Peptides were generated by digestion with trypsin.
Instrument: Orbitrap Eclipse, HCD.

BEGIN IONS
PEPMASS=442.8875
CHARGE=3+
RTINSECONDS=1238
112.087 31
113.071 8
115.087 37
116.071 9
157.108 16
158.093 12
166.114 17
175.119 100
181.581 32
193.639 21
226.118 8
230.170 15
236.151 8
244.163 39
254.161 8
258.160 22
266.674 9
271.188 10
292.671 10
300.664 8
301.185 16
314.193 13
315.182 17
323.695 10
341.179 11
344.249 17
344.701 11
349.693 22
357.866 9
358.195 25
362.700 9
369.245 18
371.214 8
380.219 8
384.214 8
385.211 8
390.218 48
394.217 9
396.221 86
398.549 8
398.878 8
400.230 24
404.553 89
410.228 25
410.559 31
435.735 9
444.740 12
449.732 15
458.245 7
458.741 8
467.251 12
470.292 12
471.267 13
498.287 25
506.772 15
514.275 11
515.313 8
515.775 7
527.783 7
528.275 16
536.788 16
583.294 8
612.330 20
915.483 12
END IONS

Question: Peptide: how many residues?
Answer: A total of 8 residues.

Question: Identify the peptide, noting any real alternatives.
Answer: (tmt)-RENS(ph)AERR [very high, 99%]

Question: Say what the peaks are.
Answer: 112.087 R-NH3 immonium, 157.108 y_1-H2O, 158.093 y_1-NH3, 166.114 y_2²⁺, 175.119 y_1, 193.639 b_1²⁺, 230.170 tag ion, 258.160 b_2²⁺, 300.664 y_5-H3PO4²⁺, 314.193 y_2-NH3, 315.182 b_3²⁺, 349.693 b_4-H3PO4²⁺, 385.211 b_5-H3PO4²⁺, 410.228 precursor-H3PO4³⁺, 410.559 precursor-H3PO4³⁺ isotope, 449.732 b_6-H3PO4²⁺, 498.287 b_2-NH3, 514.275 y_4-NH3, 515.313 b_2, 527.783 b_7-H3PO4²⁺, 612.330 b_3-NH3

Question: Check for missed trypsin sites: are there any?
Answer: The chain stayed uncut after R1 and R7, which makes 2.

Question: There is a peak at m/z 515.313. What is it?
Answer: The annotation at m/z 515.313 is b_2, which stands for the first 2 residues (RE), charge 1+.

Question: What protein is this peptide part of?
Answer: Splicing factor U2AF small subunit, putative (PF3D7_1119300, Q8IIH4), residues 258 to 265.

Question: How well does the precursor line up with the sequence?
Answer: m/z (calc) = 442.8874; error = +0.2 ppm.